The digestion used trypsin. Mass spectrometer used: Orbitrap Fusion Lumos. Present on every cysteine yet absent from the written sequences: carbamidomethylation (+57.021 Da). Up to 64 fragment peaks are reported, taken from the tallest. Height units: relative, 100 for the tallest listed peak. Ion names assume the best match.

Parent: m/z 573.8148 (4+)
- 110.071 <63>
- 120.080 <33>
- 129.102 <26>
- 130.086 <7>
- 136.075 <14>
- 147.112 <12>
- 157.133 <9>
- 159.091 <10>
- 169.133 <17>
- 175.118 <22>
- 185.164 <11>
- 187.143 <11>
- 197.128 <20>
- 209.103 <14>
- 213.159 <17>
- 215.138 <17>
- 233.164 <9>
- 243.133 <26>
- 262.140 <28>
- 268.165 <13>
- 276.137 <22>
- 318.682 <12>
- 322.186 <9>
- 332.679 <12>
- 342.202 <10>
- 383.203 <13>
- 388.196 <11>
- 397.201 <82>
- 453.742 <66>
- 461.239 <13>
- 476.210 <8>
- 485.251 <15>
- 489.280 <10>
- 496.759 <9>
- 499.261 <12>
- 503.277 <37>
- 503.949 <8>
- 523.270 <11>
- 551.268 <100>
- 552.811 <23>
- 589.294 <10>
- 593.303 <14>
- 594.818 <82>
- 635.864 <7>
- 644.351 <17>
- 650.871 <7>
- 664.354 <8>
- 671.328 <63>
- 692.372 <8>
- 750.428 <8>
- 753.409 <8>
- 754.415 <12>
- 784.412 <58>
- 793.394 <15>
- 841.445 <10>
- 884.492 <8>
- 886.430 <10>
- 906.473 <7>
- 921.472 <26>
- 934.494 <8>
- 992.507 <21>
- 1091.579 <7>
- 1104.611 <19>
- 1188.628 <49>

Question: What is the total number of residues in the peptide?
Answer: 19 amino acid residues.

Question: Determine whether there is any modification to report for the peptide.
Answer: No, there is none to report.

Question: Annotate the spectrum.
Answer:
175.12,y1
322.19,y2
485.25,y3
671.33,y4
784.41,y5
921.47,y6
461.24,y6^2
992.51,y7
496.76,y7^2
1091.58,y8
1188.63,y9
594.82,y9^2
644.35,y10^2
750.43,y12^2
551.27,b5
276.14,b5^2
664.35,b6
332.68,b6^2
793.39,b7
397.20,b7^2
906.47,b8
453.74,b8^2
503.28,b9^2
1104.61,b10
552.81,b10^2
650.87,b12^2
388.20,b7-18^2
523.27,a5
169.13,VP-28 internal
185.16,LV-28 internal
197.13,VP internal
209.10,AH internal
213.16,LV internal
215.14,IE-28 internal
243.13,IE internal
268.17,PVA internal
342.20,ELV internal
110.07,imm(H)
120.08,imm(F)
136.08,imm(Y)
159.09,imm(W)

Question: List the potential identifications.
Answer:
1. ERAGHIELVVPVAHIWYFR	confident, 98%

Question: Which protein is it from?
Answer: DNA-directed RNA polymerase subunit beta' (rpoC, A0A2G9IHY2), residues 96 to 114.